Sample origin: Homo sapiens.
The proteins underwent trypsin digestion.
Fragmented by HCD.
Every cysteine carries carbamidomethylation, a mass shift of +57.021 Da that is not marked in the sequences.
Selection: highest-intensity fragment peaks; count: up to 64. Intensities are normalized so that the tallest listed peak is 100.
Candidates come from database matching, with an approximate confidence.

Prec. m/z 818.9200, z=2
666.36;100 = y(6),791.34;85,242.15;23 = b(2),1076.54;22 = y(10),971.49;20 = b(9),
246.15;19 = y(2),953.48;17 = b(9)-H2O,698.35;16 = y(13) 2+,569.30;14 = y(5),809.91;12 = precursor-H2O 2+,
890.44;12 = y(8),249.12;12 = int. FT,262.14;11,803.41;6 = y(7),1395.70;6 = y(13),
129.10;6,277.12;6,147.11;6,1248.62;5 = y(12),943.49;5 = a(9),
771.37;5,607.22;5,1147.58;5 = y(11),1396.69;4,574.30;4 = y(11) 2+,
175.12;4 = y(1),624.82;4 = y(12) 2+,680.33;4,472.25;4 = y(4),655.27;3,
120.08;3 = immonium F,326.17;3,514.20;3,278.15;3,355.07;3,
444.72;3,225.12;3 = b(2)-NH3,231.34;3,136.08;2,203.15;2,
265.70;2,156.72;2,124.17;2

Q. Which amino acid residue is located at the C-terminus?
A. The residue is arginine (R).

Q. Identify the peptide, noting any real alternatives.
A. LQFTASVSHPPPEAR (confidence 90%)

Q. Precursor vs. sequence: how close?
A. Error in ppm: -7.0 (calculated m/z 818.9257).